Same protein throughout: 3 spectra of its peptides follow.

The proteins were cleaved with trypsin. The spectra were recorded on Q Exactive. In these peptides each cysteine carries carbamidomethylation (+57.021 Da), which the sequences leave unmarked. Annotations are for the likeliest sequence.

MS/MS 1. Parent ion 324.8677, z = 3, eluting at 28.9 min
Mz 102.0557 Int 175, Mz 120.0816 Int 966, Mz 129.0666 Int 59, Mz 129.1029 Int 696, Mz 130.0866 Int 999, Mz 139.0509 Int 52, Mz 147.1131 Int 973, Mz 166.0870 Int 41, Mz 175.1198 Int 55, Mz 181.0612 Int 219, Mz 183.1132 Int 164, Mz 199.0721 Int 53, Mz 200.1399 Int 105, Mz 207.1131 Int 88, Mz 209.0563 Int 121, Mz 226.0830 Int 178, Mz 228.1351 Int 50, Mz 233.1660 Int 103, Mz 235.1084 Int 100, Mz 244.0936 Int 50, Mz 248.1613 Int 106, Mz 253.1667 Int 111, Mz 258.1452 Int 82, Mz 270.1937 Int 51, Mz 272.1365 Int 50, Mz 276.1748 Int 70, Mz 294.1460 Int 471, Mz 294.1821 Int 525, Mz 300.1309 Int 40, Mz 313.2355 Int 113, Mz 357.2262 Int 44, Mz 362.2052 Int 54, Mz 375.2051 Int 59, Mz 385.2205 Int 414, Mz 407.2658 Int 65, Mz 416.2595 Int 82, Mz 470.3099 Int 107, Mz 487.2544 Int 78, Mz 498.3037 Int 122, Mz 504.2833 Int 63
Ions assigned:
y1-H2O: 129.10
y1-NH3: 130.09
y1: 147.11
y2: 248.16
b2-NH3: 253.17
b2: 270.19
a3: 357.23
y3: 362.21
b3: 385.22
a4: 470.31
b4: 498.30
Best candidate: IRDLLNTK
Estimated probability: 0.99

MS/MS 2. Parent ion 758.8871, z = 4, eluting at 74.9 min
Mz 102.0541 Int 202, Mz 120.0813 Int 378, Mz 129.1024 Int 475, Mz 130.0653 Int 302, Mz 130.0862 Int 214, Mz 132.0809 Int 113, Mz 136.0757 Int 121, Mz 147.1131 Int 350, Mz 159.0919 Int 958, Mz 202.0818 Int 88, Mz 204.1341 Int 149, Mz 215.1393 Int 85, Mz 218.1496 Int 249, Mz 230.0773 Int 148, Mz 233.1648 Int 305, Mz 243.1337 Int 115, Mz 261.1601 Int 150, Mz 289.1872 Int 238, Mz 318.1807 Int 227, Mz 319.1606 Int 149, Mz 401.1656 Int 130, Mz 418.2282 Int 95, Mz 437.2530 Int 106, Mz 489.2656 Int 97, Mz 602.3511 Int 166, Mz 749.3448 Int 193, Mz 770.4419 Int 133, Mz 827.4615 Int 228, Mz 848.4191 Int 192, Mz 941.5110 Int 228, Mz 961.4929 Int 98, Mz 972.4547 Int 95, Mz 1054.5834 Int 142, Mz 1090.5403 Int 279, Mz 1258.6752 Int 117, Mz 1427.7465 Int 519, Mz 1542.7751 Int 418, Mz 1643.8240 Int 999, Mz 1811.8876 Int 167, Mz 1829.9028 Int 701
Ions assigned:
E immonium: 102.05
y1-H2O: 129.10
y1-NH3: 130.09
Y immonium: 136.08
y1: 147.11
W immonium: 159.09
a2: 202.08
int. LE-CO: 215.14
y2: 218.15
b2: 230.08
int. LE: 243.13
y3: 289.19
y4: 418.23
y5: 489.27
y6: 602.35
b6: 749.34
b7: 848.42
b8: 961.49
b9: 1090.54
y14: 1427.75
y15: 1542.78
y16: 1643.82
y17-H2O: 1811.89
y17: 1829.90
Best candidate: NDYDKLVLEIWTDGTVRPEDALAEAAK
Estimated probability: 0.99

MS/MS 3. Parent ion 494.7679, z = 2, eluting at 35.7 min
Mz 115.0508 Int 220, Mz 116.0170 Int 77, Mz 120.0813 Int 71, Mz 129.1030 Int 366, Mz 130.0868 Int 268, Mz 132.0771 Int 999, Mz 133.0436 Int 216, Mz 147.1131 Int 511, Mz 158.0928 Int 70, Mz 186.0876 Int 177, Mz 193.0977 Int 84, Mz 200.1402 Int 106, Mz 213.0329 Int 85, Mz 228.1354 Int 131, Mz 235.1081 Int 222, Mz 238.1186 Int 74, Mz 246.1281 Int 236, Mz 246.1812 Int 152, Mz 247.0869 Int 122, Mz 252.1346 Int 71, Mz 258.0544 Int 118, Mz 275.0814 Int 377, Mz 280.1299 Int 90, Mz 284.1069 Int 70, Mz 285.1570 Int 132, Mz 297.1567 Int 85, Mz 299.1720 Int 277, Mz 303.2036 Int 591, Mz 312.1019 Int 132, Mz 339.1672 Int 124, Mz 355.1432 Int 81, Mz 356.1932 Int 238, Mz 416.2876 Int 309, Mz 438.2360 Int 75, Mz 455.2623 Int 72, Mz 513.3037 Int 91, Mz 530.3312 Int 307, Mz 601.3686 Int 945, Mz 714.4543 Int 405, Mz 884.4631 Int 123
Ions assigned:
y1-H2O: 129.10
y1-NH3: 130.09
C(cam) immonium: 133.04
y1: 147.11
int. AN-CO: 158.09
int. AN: 186.09
int. NI-CO: 200.14
int. NI: 228.14
y2: 246.18
a2: 247.09
b2-NH3: 258.05
b2: 275.08
int. NIG: 285.16
int. LAN: 299.17
y3: 303.20
int. ANIG: 356.19
y4: 416.29
y5-NH3: 513.30
y5: 530.33
y6: 601.37
y7: 714.45
Best candidate: NCLANIGVK
Estimated probability: 0.99

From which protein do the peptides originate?
DNA-directed RNA polymerase subunit alpha (rpoA, A0A0B7GX48, Treponema phagedenis).

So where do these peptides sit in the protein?
NDYDKLVLEIWTDGTVRPEDALAEAAK (206-232), IRDLLNTK (262-269), NCLANIGVK (281-289).

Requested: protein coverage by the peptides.
13% coverage, from 44 of 351 residues.